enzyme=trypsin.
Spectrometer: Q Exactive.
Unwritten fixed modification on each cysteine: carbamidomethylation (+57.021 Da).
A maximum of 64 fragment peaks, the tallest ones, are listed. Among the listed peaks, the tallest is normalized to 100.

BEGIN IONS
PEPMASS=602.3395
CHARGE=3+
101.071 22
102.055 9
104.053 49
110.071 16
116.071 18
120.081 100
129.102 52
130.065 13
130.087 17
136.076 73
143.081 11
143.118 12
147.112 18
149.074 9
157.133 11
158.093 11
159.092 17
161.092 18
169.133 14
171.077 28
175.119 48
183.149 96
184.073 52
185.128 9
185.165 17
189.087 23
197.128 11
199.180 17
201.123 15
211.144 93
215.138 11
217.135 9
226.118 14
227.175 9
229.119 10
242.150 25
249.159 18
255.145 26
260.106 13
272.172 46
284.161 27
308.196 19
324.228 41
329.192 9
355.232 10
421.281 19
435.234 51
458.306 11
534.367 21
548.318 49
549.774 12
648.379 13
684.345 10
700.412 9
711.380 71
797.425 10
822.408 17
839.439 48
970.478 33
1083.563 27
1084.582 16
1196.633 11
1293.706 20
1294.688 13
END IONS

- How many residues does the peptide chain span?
  Residue count: 15.

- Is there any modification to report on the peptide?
  None.

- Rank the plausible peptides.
  STLPLPLLMQYIYPR (prob. 99%)

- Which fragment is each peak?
  m/z 175.119: y1
m/z 272.172: y2
m/z 435.234: y3
m/z 548.318: y4
m/z 711.380: y5
m/z 839.439: y6
m/z 970.478: y7
m/z 1083.563: y8
m/z 1293.706: y10
m/z 189.087: b2
m/z 158.093: y1-NH3
m/z 255.145: y2-NH3
m/z 822.408: y6-NH3
m/z 171.077: b2-H2O
m/z 284.161: b3-H2O
m/z 161.092: a2
m/z 183.149: int LP-CO
m/z 197.128: int TL-H2O
m/z 199.180: int LL-CO
m/z 211.144: int LP
m/z 215.138: int TL
m/z 227.175: int LL
m/z 260.106: int MQ
m/z 308.196: int PLP
m/z 324.228: int LPL
m/z 421.281: int LPLP
m/z 534.367: int PLPLL
m/z 101.071: Q immonium
m/z 104.053: M immonium
m/z 136.076: Y immonium

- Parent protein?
  Protein transport protein sec24 (sec24, Q7S4P3), residues 779 to 793.